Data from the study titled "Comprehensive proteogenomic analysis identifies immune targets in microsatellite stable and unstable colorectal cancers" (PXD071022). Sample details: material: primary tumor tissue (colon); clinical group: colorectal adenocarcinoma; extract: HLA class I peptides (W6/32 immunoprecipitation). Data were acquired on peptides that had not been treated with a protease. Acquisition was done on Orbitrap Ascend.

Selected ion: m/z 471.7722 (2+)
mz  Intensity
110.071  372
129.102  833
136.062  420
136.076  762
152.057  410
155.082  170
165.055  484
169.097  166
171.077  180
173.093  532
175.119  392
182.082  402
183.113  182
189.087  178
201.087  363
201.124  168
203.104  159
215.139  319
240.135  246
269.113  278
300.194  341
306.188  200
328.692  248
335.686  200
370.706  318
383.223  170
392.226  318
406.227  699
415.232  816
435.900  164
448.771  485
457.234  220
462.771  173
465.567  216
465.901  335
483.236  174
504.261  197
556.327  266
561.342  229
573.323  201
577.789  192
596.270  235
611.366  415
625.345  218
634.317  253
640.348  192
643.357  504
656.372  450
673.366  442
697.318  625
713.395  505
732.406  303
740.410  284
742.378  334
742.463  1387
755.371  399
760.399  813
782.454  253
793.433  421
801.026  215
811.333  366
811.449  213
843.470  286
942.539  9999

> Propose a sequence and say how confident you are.
1) AEARKSPAL | 0.98

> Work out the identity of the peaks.
parent 942.539; y7 742.463; b8²⁺ 406.227; a2 173.093; b6 643.357; b8-H2O 793.433; b2 201.087; y3 300.194; b7²⁺ 370.706; b7 740.410; b5 556.327; b6-H2O 625.345; b8 811.449; parent-H2O²⁺ 462.771

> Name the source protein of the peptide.
Inositol hexakisphosphate and diphosphoinositol-pentakisphosphate kinase 1 (PPIP5K1, Q6PFW1), residues 270 to 278; number of other genes with the same peptide: 1.

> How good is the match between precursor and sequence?
The expected m/z is 471.7720, making the error +0.4 ppm.